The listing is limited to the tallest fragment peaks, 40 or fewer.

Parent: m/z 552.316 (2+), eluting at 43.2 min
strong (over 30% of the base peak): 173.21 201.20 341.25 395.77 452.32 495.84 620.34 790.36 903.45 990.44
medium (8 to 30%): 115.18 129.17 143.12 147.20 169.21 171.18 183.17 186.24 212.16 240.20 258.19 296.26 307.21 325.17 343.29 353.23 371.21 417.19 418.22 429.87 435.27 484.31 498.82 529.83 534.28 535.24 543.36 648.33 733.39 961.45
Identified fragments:
129.17	y1-H2O
147.20	y1
173.21	a2
183.17	b2-H2O
201.20	b2
296.26	b3-H2O
307.21	y2
343.29	a4
353.23	b4-H2O
371.21	b4
395.77	y6^2+
417.19	y3-H2O
418.22	y3-NH3
435.27	y3
452.32	y7^2+
484.31	b5
495.84	y8^2+
543.36	parent-H2O^2+
620.34	y4
733.39	y5
790.36	y6
903.45	y7
990.44	y8
Best hit: ISLGLK[+57.0215]QC[+57.0215]K
Confidence: 90%
Mods: carbamidomethylation on K6 and carbamidomethylation on C8
Calculated mass: 1102.6169 Da
Share of listed intensity explained: 75%
Backbone bonds with an ion: 8 of 8
Precursor neutral mass: 1102.617 Da
Stretches of unproven order: none

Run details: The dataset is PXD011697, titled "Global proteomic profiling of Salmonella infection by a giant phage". Derived from Salmonella phage SPN3US. Recorded for this sample: material: cells; medium: M9CA medium with glucose. Digest: trypsin. For these measurements the instrument was Orbitrap Fusion Lumos. MS2 resolution: low (0.5 m/z tolerance).